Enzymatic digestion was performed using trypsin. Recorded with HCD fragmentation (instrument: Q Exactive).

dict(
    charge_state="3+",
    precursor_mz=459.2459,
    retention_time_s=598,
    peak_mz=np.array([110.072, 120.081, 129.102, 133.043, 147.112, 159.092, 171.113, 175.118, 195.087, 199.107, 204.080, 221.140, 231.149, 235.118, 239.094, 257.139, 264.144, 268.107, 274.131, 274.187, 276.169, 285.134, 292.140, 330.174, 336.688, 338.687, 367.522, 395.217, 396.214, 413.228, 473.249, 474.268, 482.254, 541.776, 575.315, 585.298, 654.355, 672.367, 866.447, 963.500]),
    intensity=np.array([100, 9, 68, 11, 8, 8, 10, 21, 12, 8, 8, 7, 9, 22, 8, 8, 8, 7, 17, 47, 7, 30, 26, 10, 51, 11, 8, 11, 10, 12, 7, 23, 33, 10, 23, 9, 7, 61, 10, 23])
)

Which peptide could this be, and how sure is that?
- KFHPGHPTAEVR (prob. 99%)

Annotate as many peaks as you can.
110.072 immonium H, 120.081 immonium F, 171.113 PT-28 internal, 175.118 y1, 195.087 GH internal, 199.107 PT internal, 235.118 HP internal, 257.139 FH-28 internal, 274.187 y2, 276.169 b2, 285.134 FH internal, 292.140 HPG internal, 336.688 y6^2, 367.522 y10^3, 395.217 b3-18, 396.214 y7-18^2, 413.228 b3, 473.249 y9-18^2, 474.268 y4, 482.254 y9^2, 541.776 y10-18^2, 575.315 y5, 654.355 y6-18, 672.367 y6, 866.447 y8, 963.500 y9